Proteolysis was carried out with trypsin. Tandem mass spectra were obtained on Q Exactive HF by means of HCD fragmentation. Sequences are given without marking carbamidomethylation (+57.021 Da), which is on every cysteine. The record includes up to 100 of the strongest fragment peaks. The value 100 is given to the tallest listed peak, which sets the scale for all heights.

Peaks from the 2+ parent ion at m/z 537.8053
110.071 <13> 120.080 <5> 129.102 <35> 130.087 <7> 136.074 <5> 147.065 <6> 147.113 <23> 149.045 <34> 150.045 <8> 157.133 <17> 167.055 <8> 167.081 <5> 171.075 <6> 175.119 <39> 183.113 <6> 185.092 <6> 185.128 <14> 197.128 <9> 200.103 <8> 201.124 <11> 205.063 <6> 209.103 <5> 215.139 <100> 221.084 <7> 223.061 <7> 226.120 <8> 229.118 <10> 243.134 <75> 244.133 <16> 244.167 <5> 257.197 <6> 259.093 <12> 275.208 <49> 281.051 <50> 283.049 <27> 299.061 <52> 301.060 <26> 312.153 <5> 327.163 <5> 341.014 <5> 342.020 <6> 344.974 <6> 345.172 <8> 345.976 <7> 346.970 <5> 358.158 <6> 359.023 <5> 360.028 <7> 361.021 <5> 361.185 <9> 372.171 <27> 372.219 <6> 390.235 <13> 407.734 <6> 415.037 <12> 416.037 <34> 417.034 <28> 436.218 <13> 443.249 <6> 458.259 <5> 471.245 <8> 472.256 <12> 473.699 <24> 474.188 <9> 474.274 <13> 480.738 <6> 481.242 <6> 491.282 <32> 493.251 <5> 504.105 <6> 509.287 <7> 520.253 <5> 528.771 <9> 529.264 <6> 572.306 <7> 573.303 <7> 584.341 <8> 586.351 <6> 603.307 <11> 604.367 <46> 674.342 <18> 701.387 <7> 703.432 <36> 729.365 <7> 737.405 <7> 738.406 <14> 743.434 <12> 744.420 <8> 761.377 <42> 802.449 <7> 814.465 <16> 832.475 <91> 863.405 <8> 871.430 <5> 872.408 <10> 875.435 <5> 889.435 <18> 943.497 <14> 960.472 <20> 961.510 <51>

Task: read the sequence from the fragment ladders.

A neutral mass of 1073.596 Da follows from the precursor at m/z 537.8053 with charge 2+.

Reading from the C-terminal end, the y series starts at water plus a proton (19.018):
y1 147.113: +128.095 = K
y2 275.208: +128.095 = K
y3 390.235: +115.027 = D
y4 491.282: +101.047 = T
y5 604.367: +113.085 = L/I
y6 703.432: +99.065 = V
y7 832.475: +129.043 = E
y8 961.510: +129.035 = E
MH+ exceeds the last y ion by 113.09, corresponding to L/I

The b-ion series, read from the N-terminus, with a start of 1.007 (one proton):
b2 243.134: +242.127 = a gap (could be E + L/I, or K + N, in either order)
b3 372.171: +129.037 = E
b4 471.245: +99.074 = V

The spectrum matches LEEVLTDKK, whose calculated mass is 1073.597 Da. The steps do not tell L from I, so the letters chosen there are not shown by the ladders.

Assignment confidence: 99%
Ion assignments:
129.102	y1-H2O
130.087	y1-NH3
147.113	y1
215.139	a2
243.134	b2
257.197	y2-H2O
275.208	y2
358.158	int(EEV)
372.171	b3
372.219	y3-H2O
390.235	y3
407.734	y7-H2O++
443.249	a4
458.259	int(LTDK)
471.245	b4
472.256	y8-H2O++
491.282	y4
586.351	y5-H2O
604.367	y5
703.432	y6
814.465	y7-H2O
832.475	y7
961.510	y8
Another precursor seems to contribute: IAQSAELADR, 2+, precursor 537.28. Ions: y1 175.119, b2 185.128, y3 361.185, y5 603.307, y6 674.342, y7 761.377, y8 889.435, y9 960.472